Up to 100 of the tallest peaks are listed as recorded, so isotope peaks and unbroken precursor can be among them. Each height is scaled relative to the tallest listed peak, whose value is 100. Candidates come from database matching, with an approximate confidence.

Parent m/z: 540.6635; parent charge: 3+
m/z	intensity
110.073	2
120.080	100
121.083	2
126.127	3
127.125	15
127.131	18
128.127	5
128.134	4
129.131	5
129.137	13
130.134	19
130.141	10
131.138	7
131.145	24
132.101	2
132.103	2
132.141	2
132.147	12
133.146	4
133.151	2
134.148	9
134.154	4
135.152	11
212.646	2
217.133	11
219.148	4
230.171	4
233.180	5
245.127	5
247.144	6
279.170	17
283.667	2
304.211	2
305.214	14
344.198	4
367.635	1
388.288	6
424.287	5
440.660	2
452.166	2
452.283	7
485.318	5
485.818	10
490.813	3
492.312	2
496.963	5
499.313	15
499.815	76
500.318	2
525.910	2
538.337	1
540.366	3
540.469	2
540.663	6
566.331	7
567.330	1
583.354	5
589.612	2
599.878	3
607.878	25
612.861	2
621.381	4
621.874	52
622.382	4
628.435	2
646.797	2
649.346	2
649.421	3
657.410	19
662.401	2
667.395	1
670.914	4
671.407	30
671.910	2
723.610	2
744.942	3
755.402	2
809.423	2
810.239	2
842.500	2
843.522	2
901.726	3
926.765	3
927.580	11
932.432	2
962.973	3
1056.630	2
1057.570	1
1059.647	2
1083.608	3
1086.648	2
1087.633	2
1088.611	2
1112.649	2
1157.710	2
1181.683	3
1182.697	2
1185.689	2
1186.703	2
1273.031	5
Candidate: [TMTpro]-FNK[TMTpro]PFVFL - near certain, 99%
PTMs: a TMTpro tag on the N-terminus and a TMTpro tag on K3 | Elemental formula: C69[13C]14H124N12[15N]4O16 | Calculated monoisotopic mass: 1618.9732 Da | Mass error: -2.8 ppm | Matched intensity: 71% | Cleavages seen: 6 of 7 | From protein: Alpha-1-antitrypsin (SERPINA1, P01009) | Protein positions: 390-397 | Peptide ends: one end was not made by the enzyme
Peaks accounted for: 120.080 imm F, 121.083 imm F isotope, 126.127 reporter, 127.125 reporter, 127.131 reporter, 128.127 reporter, 128.134 reporter, 129.131 reporter, 129.137 reporter, 130.134 reporter, 130.141 reporter, 131.138 reporter, 131.145 reporter, 132.141 reporter, 132.147 reporter, 133.146 reporter, 133.151 reporter, 134.148 reporter, 134.154 reporter, 135.152 reporter, 217.133 internal PF-CO, 219.148 internal FV-CO, 245.127 internal PF, 247.144 internal FV, 279.170 y2+, 305.214 whole tag, 344.198 internal PFV, 424.287 a1+, 452.283 b1+, 490.813 b3-H2O++, 499.815 b3++, 500.318 b3++ isotope, 538.337 a2+, 540.663 precursor+++, 566.331 b2+, 567.330 b2+ isotope, 612.861 b5-H2O++, 621.874 b5++, 662.401 b6-H2O++, 671.407 b6++, 671.910 b6++ isotope, 744.942 b7++

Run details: Derived from Homo sapiens. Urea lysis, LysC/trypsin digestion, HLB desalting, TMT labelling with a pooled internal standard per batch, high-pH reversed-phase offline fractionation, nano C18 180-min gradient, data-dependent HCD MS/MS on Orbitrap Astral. Experimental condition: run type: fraction series; material: spinal cord tissue; extract: high-pH reversed-phase peptide fraction; fraction: 54. The enzyme used for digestion was trypsin. Spectra were recorded on Orbitrap Astral using HCD fragmentation.